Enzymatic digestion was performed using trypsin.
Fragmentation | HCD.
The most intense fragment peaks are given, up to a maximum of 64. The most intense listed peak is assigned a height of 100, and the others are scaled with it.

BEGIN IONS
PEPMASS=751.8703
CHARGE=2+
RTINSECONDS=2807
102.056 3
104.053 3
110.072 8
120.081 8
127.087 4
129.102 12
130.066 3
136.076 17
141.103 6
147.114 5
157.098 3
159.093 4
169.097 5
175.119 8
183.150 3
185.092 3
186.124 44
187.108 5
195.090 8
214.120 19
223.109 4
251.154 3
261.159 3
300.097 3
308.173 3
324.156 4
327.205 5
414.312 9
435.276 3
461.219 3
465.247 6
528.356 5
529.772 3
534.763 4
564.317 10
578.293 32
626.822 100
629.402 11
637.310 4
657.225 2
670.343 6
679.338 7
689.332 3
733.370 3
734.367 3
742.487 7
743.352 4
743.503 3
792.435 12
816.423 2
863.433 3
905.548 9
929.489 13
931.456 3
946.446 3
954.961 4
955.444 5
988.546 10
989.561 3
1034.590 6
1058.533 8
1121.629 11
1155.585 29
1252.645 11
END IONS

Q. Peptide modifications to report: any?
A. Modifications to report: none.

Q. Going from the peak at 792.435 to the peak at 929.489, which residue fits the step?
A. The gap amounts to 137.054; the matching residue is histidine (H) at residue mass 137.059.

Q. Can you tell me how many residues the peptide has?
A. 12 residues.

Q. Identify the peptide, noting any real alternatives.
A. YSPPEHIDEIFR, 99%

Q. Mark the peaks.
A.
m/z 175.119: y1
m/z 435.276: y3
m/z 564.317: y4
m/z 679.338: y5
m/z 792.435: y6
m/z 929.489: y7
m/z 465.247: y7²⁺
m/z 1058.533: y8
m/z 529.772: y8²⁺
m/z 1155.585: y9
m/z 578.293: y9²⁺
m/z 1252.645: y10
m/z 626.822: y10²⁺
m/z 670.343: y11²⁺
m/z 461.219: b8-H2O²⁺
m/z 223.109: a2
m/z 743.352: p-NH3²⁺
m/z 157.098: int SP-CO
m/z 185.092: int SP
m/z 251.154: int HI
m/z 261.159: int IF
m/z 324.156: int PPE
m/z 689.332: int PPEHID
m/z 102.056: immonium E
m/z 110.072: immonium H
m/z 120.081: immonium F
m/z 136.076: immonium Y

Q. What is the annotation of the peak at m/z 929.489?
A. Ion: y7. m/z: 929.489. Corresponds to the last 7 residues (HIDEIFR), charge 1+.